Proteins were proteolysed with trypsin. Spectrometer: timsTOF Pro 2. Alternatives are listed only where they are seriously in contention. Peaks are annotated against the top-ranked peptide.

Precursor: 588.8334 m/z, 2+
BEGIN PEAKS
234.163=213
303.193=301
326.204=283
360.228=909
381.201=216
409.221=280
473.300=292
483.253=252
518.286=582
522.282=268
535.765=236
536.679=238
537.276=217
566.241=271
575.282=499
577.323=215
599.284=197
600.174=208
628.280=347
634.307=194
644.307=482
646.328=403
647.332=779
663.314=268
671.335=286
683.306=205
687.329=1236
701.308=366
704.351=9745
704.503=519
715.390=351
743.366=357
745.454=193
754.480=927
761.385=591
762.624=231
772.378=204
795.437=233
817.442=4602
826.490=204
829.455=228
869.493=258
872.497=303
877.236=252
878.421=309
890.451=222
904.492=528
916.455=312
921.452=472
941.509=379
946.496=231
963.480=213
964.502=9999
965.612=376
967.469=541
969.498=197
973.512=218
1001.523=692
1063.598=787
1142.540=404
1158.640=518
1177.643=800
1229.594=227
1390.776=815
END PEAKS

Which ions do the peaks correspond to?
518.286 -> y5 | 647.332 -> y6 +E | 704.351 -> y7 +G | 817.442 -> y8 +L | 409.221 -> y8++ | 964.502 -> y9 +F | 1063.598 -> y10 +V | 360.228 -> b3 +LVF | 473.300 -> b4 +L | 973.512 -> b9 | 687.329 -> y7-NH3 | 946.496 -> y9-H2O

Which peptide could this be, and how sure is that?
#1 LVFLGEQSVGK [firm]